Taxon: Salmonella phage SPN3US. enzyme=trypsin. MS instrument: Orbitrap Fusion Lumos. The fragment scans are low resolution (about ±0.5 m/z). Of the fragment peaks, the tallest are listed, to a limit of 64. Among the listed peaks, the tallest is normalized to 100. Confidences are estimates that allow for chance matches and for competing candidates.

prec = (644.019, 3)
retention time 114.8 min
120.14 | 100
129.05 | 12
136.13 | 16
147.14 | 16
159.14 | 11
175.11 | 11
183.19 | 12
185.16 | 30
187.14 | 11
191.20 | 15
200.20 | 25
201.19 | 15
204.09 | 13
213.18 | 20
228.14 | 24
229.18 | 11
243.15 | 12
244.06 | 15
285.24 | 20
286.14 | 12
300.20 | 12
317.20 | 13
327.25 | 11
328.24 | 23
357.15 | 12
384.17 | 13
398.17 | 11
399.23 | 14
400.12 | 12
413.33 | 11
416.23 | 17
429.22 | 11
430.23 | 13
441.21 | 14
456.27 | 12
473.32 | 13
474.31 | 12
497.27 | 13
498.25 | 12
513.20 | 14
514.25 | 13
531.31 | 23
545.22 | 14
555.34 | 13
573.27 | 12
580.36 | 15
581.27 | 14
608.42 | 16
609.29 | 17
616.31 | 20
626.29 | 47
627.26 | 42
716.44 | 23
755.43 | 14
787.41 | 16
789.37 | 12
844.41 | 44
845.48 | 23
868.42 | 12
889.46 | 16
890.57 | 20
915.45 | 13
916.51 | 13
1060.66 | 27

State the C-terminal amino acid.
Lysine, written K.

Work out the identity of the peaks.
{"y_1+ +K": 147.14, "y_4+ +NVI": 473.32, "y_6+ +GW": 716.44, "y_7+ +A": 787.41, "y_8+ +G": 844.41, "y_9+ +A": 915.45, "b_2+ +IV": 213.18, "b_3+ +N": 327.25, "b_4+ +E": 456.27, "b_7+ +LEG": 755.43, "b_8+ +I": 868.42, "y_2-NH3+": 243.15, "a_2+": 185.16, "immonium F": 120.14, "immonium W": 159.14, "y_8+ 13C": 845.48}

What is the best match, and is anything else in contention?
IVNELEGIFAGAGWNVIK
P(correct): 99%
Close rivals: -

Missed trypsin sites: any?
No site was missed.